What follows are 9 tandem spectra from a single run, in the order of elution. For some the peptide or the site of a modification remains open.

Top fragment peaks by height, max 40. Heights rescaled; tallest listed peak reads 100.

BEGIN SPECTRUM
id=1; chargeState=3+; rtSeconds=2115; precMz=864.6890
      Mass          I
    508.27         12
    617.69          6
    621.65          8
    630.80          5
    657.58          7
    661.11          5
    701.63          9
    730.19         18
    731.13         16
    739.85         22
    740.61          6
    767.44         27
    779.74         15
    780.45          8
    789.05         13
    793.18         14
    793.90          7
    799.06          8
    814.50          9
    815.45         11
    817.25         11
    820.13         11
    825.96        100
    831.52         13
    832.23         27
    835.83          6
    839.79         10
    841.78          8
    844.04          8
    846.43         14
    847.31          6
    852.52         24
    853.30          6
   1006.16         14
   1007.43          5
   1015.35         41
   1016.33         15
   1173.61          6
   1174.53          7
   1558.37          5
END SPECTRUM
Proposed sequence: SRSLS(+79.97)NS(+79.97)N(+0.98)PDISGTPTSPDDEVR
Conf.: 35%
Not ruled out: SRSLS(+79.97)N(+0.98)S(+79.97)NPDISGTPTSPDDEVR (30%); SRS(+79.97)LS(+79.97)NSNPDISGTPTSPDDEVR at M+1 (5%)
Measured neutral mass: 2591.045 Da
Assigned peaks under the best match:
508.27 → y9^2+
617.69 → b11-H3PO4^2+
621.65 → y12-H2O^2+
630.80 → y12^2+
657.58 → b11-H2O^2+
661.11 → b12-H3PO4^2+
701.63 → b12-NH3^2+ or b12-H2O^2+
730.19 → y6
780.45 → b14-H2O^2+
789.05 → b15-H3PO4^2+ or b14^2+
793.18 → y15^2+
817.25 → y7
832.23 → precursor-H3PO4^3+
835.83 → y22^3+
839.79 → b16-H3PO4^2+
841.78 → y16-H2O^2+
1006.16 → b9-H3PO4
1007.43 → b8
1015.35 → y9
1016.33 → y9 isotope
1173.61 → y11

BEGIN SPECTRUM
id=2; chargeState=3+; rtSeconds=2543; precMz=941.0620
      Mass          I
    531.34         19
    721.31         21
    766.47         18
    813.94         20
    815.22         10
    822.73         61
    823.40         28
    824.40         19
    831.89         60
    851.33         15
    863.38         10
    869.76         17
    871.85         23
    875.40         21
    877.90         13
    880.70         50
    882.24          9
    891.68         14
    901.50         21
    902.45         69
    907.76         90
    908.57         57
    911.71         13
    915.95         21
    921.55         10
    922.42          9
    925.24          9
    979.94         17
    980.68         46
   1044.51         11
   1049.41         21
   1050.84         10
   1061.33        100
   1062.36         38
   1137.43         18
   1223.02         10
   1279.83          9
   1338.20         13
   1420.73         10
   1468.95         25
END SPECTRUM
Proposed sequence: GGNN(+0.98)RGS(+79.97)PGALS(+79.97)SDSELPENPYSQVK
Conf.: 20%
Not ruled out: GGN(+0.98)NRGS(+79.97)PGALS(+79.97)SDSELPENPYSQVK (20%)
Measured neutral mass: 2820.164 Da
Assigned peaks under the best match:
531.34 → y9^2+
721.31 → y6
815.22 → b16-H2O^2+
831.89 → b17-H3PO4^2+
851.33 → b10-H3PO4
880.70 → b17^2+ or y15^2+
1044.51 → y9-NH3 or b11-H2O
1049.41 → y19^2+
1050.84 → b20^2+ or b21-H3PO4^2+
1061.33 → y9
1338.20 → b25^2+

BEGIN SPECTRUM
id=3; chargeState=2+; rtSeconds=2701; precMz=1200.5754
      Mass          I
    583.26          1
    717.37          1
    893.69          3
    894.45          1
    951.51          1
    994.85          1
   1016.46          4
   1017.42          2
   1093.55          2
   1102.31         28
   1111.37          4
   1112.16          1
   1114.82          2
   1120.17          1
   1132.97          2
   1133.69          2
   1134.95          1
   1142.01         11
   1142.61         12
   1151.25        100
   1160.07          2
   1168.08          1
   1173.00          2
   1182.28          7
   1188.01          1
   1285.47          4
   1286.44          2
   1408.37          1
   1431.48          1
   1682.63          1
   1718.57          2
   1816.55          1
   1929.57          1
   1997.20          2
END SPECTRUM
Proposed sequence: TVIRLPS(+79.97)GSGPAS(+79.97)PTTGSAVDIR at M+1
Conf.: 40%
Not ruled out: TVIRLPSGS(+79.97)GPAS(+79.97)PTTGSAVDIR at M+1 (35%)
The site of the modification is ambiguous.
Measured neutral mass: 2399.136 Da (M+1 peak)
Assigned peaks under the best match:
717.37 → y7
893.69 → b9-H3PO4
1016.46 → y10
1017.42 → y10 isotope
1151.25 → precursor-H3PO4^2+
1285.47 → b13-H3PO4
1286.44 → b13-H3PO4 isotope

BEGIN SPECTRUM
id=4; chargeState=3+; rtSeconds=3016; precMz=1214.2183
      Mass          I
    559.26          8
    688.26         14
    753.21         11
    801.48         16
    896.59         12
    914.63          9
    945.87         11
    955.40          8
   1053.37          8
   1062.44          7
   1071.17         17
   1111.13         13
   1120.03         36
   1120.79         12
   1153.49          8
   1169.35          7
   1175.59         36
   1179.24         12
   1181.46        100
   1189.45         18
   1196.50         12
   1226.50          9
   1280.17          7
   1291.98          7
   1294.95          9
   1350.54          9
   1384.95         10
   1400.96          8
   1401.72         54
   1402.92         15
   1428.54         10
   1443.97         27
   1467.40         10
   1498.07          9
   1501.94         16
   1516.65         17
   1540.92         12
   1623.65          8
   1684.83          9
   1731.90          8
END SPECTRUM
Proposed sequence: GLGS(+79.97)NEDGLQKLGSEDVESQDPDSTSLLESEAPR at M+1
Conf.: 85%
Not ruled out: nothing close
Measured neutral mass: 3639.633 Da (M+1 peak); Residues whose order the peaks leave open: G1-S4, N5-E6, G8-Q10, L12-E18, S19-Q20, P22-D23, S24-S26, S30-A32, P33-R34
Assigned peaks:
559.26 → y5
688.26 → y6
753.21 → b7
801.48 → y7
896.59 → y8-H2O
914.63 → y8
945.87 → b18-H2O^2+
955.40 → b18^2+
1053.37 → b20-H2O^2+
1062.44 → b20^2+
1071.17 → b21-H3PO4^2+
1111.13 → b21-H2O^2+
1120.03 → b21^2+
1179.24 → b11
1181.46 → precursor-H3PO4^3+
1189.45 → y11
1226.50 → b23^2+
1294.95 → y24^2+
1401.72 → y13
1402.92 → y13 isotope
1443.97 → y27^2+
1501.94 → y28^2+
1516.65 → y14
1623.65 → y30^2+
1684.83 → b32^2+
1731.90 → y16

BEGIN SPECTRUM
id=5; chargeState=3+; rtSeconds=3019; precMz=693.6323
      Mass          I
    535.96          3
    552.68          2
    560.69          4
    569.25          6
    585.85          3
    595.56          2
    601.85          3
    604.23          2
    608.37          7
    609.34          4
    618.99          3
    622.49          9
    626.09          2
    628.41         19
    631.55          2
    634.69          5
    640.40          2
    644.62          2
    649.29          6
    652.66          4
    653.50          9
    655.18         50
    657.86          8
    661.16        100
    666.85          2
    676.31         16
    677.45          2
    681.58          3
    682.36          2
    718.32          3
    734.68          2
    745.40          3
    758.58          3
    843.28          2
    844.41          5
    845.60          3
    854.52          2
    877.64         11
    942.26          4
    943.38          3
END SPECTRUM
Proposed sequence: AS(+79.97)SGKSS(+79.97)PFKVS(+79.97)PLSFGR
Conf.: 20%
Not ruled out: ASS(+79.97)GKSS(+79.97)PFKVS(+79.97)PLSFGR (20%); AS(+79.97)S(+79.97)GKSSPFKVS(+79.97)PLSFGR (15%); AS(+79.97)SGKS(+79.97)SPFKVS(+79.97)PLSFGR (10%)
The site of the modification is ambiguous.
Measured neutral mass: 2077.875 Da
Assigned peaks under the best match:
535.96 → y9^2+
653.50 → b12-H3PO4^2+
657.86 → y11^2+
661.16 → precursor-H3PO4^3+
676.31 → y6
677.45 → y6 isotope
745.40 → y7-H3PO4
758.58 → b14-H3PO4^2+
843.28 → y7
877.64 → y15^2+

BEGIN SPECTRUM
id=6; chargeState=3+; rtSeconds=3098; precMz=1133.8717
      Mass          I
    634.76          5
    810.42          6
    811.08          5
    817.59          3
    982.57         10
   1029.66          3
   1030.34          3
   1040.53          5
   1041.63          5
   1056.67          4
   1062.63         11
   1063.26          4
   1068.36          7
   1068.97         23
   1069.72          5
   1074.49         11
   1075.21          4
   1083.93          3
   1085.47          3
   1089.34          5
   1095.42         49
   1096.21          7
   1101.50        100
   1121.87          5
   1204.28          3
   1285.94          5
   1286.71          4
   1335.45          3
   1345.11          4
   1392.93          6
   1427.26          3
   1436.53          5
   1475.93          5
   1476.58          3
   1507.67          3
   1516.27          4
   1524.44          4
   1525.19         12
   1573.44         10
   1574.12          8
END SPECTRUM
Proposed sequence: none found
Measured neutral mass: 3398.593 Da

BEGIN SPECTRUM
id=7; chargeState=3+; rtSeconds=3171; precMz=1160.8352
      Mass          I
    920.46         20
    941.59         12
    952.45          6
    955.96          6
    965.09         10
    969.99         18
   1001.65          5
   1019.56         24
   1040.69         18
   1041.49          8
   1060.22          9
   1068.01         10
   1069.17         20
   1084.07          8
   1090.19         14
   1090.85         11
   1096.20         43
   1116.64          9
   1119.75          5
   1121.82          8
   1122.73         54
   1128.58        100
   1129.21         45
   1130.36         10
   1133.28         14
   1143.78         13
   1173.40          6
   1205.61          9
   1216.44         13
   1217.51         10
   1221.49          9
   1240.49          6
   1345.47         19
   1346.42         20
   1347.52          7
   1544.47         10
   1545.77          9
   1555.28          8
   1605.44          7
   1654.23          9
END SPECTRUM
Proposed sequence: RDTSSNDINGGVEPT(+79.97)PSTVST(+79.97)PS(+79.97)PSADLLGLR
Conf.: 15%
Not ruled out: RDTSSNDINGGVEPT(+79.97)PSTVS(+79.97)TPS(+79.97)PSADLLGLR (10%); RDTSSNDINGGVEPT(+79.97)PS(+79.97)TVSTPS(+79.97)PSADLLGLR (5%)
The site of the modification is ambiguous.
Measured neutral mass: 3479.484 Da
Assigned peaks under the best match:
920.46 → y17-H2O^2+
941.59 → y9
1084.07 → y20-H3PO4^2+
1128.58 → precursor-H3PO4^3+
1133.28 → y20^2+
1173.40 → y21-H2O^2+
1205.61 → y11
1216.44 → b12
1217.51 → b12 isotope
1221.49 → b23-H3PO4^2+
1345.47 → b13
1346.42 → b13 isotope
1545.77 → y29-H2O^2+

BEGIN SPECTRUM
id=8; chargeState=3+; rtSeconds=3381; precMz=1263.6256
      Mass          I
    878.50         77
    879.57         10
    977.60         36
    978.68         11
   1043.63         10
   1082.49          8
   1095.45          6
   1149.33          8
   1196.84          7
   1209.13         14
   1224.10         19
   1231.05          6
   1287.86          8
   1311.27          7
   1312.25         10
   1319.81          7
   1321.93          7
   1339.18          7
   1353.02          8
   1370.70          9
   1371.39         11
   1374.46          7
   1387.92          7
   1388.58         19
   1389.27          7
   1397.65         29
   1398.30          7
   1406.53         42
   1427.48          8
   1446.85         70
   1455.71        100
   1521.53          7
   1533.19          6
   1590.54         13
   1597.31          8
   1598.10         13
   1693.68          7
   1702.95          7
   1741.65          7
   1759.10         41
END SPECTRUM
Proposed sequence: ETGGTYPPS(+79.97)PPPHSSPTPAATVAATVSTAVPGEPLLPR at M+1
Conf.: 25%
Not ruled out: ETGGTYPPSPPPHSS(+79.97)PTPAATVAATVSTAVPGEPLLPR at M+1 (20%); ETGGTYPPSPPPHSSPTPAATVAATVS(+79.97)TAVPGEPLLPR at M+1 (15%); ETGGTYPPSPPPHSSPT(+79.97)PAATVAATVSTAVPGEPLLPR at M+1 (10%)
The site of the modification is ambiguous.
Measured neutral mass: 3787.855 Da (M+1 peak)
Assigned peaks under the best match:
878.50 → y8
879.57 → y8 isotope
977.60 → y9
978.68 → y9 isotope
1082.49 → y33-H3PO4^3+
1311.27 → b27-H2O^2+
1321.93 → b28-H3PO4^2+
1370.70 → b28^2+
1406.53 → b29^2+ or b30-H3PO4^2+
1446.85 → b30-H2O^2+
1455.71 → b30^2+
1590.54 → y32^2+
1759.10 → b36^2+

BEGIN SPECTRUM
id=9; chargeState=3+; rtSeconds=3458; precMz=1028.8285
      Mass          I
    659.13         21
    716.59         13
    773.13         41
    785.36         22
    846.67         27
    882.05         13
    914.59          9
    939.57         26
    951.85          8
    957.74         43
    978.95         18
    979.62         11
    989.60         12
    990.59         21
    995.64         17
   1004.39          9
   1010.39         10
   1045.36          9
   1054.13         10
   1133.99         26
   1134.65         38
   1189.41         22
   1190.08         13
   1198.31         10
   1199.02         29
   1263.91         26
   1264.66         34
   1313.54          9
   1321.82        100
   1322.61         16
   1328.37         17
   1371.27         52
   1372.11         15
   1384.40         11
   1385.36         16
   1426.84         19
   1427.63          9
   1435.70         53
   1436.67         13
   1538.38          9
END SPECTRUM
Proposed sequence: IVEVDMEC(+57.02)QTDAFLDRPPT(+79.97)PLFIPAK at M+2
Conf.: 98%
Not ruled out: nothing close
Measured neutral mass: 3083.464 Da (M+2 peak); Residues whose order the peaks leave open: I1-V2, Q9-T10, R16-P17, P18-T19, L21-F22, I23-K26
Assigned peaks:
659.13 → y11^2+
716.59 → y12^2+
773.13 → y13^2+
785.36 → y7
846.67 → y14^2+
882.05 → y15^2+
914.59 → y23^3+
939.57 → y16^2+
957.74 → y24^3+
995.64 → precursor-H3PO4^3+
1010.39 → b17^2+
1054.13 → y18^2+
1133.99 → y19^2+
1198.31 → b20^2+
1199.02 → y20^2+
1263.91 → y21^2+
1321.82 → y22^2+
1328.37 → b22^2+
1371.27 → y23^2+
1384.40 → b24-H3PO4^2+ or b23^2+
1426.84 → y24-H2O^2+
1435.70 → y24^2+

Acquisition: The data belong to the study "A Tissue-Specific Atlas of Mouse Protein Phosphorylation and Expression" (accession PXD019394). In terms of species, the sample is from Mus musculus. Part of a tissue atlas of mouse protein expression and phosphorylation across nine tissues. These runs hold brain protein expression profiled by GeLC-MS, with 12 gel slices, and testis phosphoproteome profiled by SCX fractionation and IMAC enrichment, with 12 fractions each injected twice. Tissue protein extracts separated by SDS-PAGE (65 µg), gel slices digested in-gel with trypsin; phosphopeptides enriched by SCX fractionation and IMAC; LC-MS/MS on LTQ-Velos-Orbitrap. Experimental condition: run type: fraction series; material: testis; extract: phosphopeptides, SCX-IMAC enrichment; fraction: 5. Digestion enzyme: trypsin. Fragmentation mode: CID. The fragment scans are low resolution (about ±0.5 m/z).